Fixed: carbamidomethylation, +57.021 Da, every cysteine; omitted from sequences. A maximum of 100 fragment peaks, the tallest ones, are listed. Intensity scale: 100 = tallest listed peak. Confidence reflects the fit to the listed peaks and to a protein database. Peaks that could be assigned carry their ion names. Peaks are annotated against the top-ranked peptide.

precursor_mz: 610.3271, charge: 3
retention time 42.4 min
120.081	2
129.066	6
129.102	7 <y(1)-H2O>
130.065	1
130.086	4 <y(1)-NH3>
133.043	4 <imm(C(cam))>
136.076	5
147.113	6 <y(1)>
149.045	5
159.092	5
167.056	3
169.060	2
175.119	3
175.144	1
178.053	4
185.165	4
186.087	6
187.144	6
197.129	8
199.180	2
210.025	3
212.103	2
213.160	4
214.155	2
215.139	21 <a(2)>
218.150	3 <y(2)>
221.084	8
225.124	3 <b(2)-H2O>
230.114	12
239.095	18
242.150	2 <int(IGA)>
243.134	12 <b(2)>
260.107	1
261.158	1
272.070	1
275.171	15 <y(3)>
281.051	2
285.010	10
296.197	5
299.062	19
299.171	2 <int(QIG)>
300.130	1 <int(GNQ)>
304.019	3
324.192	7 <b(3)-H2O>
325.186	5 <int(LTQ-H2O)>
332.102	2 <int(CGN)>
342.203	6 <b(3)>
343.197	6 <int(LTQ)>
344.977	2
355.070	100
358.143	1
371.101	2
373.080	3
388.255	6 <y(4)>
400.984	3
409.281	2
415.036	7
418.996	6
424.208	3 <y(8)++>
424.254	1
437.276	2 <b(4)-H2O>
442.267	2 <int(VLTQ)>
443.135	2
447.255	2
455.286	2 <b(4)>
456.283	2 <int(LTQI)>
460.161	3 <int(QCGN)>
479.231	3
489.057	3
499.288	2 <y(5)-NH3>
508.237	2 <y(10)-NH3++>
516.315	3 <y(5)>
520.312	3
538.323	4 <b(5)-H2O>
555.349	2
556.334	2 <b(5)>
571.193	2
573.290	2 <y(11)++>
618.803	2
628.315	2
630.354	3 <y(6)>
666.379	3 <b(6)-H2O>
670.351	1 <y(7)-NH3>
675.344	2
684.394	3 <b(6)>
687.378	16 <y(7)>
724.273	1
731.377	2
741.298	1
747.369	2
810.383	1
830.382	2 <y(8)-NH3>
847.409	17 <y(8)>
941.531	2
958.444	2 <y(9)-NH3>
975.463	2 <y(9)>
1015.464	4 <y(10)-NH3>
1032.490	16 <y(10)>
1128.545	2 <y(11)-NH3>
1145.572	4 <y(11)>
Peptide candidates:
  EIVLTQIGQCGNQIGAK	0.99
Modified residues: only the fixed ones
Elemental formula: C77H133N23O26S
Theoretical neutral mass: 1827.9513 Da
Precursor mass error: +4.5 ppm
Intensity explained: 41%
Bond coverage: 15 of 16
Source protein: Tubulin beta-8 chain (TUBB8, Q3ZCM7)
Protein positions: 3-19
Measured neutral mass: 1827.959 Da

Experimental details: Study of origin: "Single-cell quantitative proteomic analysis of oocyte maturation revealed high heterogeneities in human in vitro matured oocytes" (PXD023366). The sample derives from Homo sapiens. The sample: material: oocyte (single cell); time: germinal vesicle stage; treatment: none (immature). Enzyme: trypsin. The spectra come from Q Exactive HF, and fragmentation was by HCD.